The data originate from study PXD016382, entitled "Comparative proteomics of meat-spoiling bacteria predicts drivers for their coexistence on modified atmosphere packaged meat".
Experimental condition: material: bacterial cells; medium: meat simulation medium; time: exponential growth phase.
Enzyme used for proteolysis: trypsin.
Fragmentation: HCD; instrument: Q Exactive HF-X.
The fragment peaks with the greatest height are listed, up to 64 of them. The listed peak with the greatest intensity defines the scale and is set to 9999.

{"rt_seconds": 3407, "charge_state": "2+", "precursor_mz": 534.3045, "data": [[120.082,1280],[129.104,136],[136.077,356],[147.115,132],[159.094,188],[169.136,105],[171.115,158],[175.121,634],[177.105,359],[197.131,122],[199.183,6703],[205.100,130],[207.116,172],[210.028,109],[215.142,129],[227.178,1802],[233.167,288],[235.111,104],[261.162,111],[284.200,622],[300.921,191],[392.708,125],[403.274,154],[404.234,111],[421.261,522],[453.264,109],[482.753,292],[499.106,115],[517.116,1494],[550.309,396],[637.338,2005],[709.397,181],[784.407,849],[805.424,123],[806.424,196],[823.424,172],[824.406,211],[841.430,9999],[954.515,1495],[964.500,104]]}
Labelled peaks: 175.121: y1 +R, 421.261: y3 +FV, 550.309: y4 +E, 637.338: y5 +S, 784.407: y6 +F, 392.708: y6++, 841.430: y7 +G, 954.515: y8 +L, 227.178: b2 +LL, 284.200: b3 +G, 404.234: y3-NH3, 823.424: y7-H2O, 824.406: y7-NH3, 199.183: a2, 171.115: int. LG, 177.105: int. GF-CO, 205.100: int. GF, 207.116: int. FS-CO, 235.111: int. FS, 120.082: imm(F)
Likeliest peptide: LLGFSEFVR, 0.99
Calculated mass: 1066.5811 Da; Precursor error: +12.5 ppm; Backbone bonds with an ion: 7 of 8; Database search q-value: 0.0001; Protein: Hydroxymethylglutaryl-CoA synthase (KII88_06345, A0AB35G0E6); Neutral mass: 1066.594 Da